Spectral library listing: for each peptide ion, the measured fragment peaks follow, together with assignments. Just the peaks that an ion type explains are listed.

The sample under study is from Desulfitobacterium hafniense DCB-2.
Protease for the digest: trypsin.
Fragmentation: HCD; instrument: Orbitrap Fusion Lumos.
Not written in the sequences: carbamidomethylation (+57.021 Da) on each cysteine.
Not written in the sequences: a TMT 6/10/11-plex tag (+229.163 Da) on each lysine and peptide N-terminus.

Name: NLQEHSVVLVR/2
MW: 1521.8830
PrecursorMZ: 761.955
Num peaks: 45
110.072 229 immonium H
158.093 85 y1-NH3
175.120 589 y1
185.166 73 internal VL-CO
213.161 89 internal VL
225.100 95 internal HS
230.172 515 tag ion
257.162 101 y2-NH3
274.189 102 y2
316.220 200 a1
324.169 74 internal HSV
344.216 690 b1
387.274 129 y3
423.238 85 internal HSVV
426.235 575 b5²⁺
429.305 235 a2
457.300 326 b2
460.746 738 b6-H2O²⁺
469.751 999 b6²⁺
486.343 113 y4
510.281 486 b7-H2O²⁺
519.286 327 b7²⁺
557.365 104 a3
568.820 340 b8²⁺
585.360 447 b3
585.412 111 y5
625.363 89 b9²⁺
672.444 241 y6
686.408 186 a4
714.403 687 b4
752.948 117 prec-H2O²⁺
753.440 289 prec-NH3²⁺
809.504 650 y7
823.467 89 a5
851.461 238 b5
920.483 81 b6-H2O
938.492 192 b6
938.548 306 y8
1019.553 102 b7-H2O
1037.564 169 b7
1049.579 94 y9-NH3
1066.606 467 y9
1136.632 206 b8
1179.690 424 y10
1249.717 126 b9
Assignment confidence: high, 99%